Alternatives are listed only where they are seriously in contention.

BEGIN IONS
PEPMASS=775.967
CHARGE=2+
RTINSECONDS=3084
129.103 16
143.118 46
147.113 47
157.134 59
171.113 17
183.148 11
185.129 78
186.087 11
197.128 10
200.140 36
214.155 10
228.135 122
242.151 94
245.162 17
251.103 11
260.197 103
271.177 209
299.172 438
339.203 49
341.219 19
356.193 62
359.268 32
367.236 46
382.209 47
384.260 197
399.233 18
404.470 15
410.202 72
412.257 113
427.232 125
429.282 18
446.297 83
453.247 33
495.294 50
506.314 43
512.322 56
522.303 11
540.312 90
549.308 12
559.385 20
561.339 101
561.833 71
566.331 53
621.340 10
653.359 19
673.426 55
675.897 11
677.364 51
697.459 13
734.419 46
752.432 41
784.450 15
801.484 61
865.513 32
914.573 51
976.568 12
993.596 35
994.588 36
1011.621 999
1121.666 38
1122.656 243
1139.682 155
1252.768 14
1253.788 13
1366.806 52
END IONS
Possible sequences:
* IAGGIQPLQNLSVLK [very high, 99%]
Chemical formula: C70H123N19O20; Monoisotopic mass: 1549.9192 Da; Explained intensity: 85%; Backbone bonds with an ion: 13 of 14; Protein match: Maleylacetoacetate isomerase (GSTZ1, O43708); Taxon: Homo sapiens; Precursor neutral mass: 1549.919 Da; Order not shown by the fragments: I1-A2
Ion assignments: 147.113 [y1], 260.197 [y2], 359.268 [y3], 446.297 [y4], 559.385 [y5], 673.426 [y6], 801.484 [y7], 914.573 [y8], 1011.621 [y9], 506.314 [y9 2+], 1139.682 [y10], 1252.768 [y11], 1366.806 [y13], 185.129 [b2], 242.151 [b3], 299.172 [b4], 412.257 [b5], 540.312 [b6], 129.103 [y1-H2O], 784.450 [y7-NH3], 994.588 [y9-NH3], 1121.666 [y10-H2O], 1122.656 [y10-NH3], 561.339 [y10-H2O 2+], 561.833 [y10-NH3 2+], 522.303 [b6-H2O], 157.134 [a2], 214.155 [a3], 271.177 [a4], 384.260 [a5], 512.322 [a6], 143.118 [GI-CO internal], 171.113 [GI internal], 186.087 [AGG internal], 200.140 [NL-CO internal], 228.135 [NL internal], 339.203 [IQP internal], 356.193 [LQN internal], 453.247 [PLQN internal], 566.331 [PLQNL internal], 653.359 [PLQNLS internal]

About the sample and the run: Source species: Homo sapiens. The data were collected using HCD fragmentation.